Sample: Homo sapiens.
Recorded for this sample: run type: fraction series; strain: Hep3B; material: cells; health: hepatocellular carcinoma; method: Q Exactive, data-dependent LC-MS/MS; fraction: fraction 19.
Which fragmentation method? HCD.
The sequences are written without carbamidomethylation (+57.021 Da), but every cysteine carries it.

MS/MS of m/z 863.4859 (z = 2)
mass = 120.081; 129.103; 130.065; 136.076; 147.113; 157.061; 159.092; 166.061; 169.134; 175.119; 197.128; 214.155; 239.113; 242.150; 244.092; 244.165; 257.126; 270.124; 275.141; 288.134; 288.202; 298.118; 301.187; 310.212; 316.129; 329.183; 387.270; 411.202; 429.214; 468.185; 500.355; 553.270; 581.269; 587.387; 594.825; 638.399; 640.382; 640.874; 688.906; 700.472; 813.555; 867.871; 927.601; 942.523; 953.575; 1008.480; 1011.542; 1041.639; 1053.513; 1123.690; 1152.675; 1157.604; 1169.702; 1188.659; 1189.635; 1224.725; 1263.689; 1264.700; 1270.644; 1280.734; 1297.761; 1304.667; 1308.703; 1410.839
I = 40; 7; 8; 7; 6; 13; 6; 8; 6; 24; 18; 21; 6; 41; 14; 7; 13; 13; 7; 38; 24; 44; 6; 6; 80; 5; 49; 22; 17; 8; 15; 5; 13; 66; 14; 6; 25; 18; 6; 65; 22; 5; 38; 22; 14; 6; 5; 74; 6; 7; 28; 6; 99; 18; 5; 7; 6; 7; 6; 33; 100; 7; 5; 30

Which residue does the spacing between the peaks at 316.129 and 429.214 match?
A difference of 113.085 is observed; it matches leucine or isoleucine (L/I), residue mass 113.084.

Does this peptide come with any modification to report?
No.

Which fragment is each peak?
159.092 imm W | 175.119 y1 | 214.155 int. IQ-CO | 242.150 int. IQ | 257.126 int. QQ | 288.134 a2 | 288.202 y2 | 298.118 b2-H2O | 316.129 b2 | 387.270 y3 | 411.202 b3-H2O | 429.214 b3 | 500.355 y4 | 587.387 y5 | 640.382 y11-H2O(2+) | 640.874 y11-NH3(2+) | 700.472 y6 | 813.555 y7 | 927.601 y8 | 1008.480 b8-H2O | 1041.639 y9 | 1152.675 y10-NH3 | 1169.702 y10 | 1280.734 y11-NH3 | 1297.761 y11 | 1410.839 y12

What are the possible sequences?
EWIQQNNILSIVLR
Estimated probability: 99%
Runners-up: none

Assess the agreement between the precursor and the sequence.
The calculated value is m/z 863.4860, and the resulting error is -0.1 ppm.

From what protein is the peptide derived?
Ubiquitin carboxyl-terminal hydrolase 9X (USP9X, Q93008), residues 388 to 401.

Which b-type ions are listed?
b2 and b3.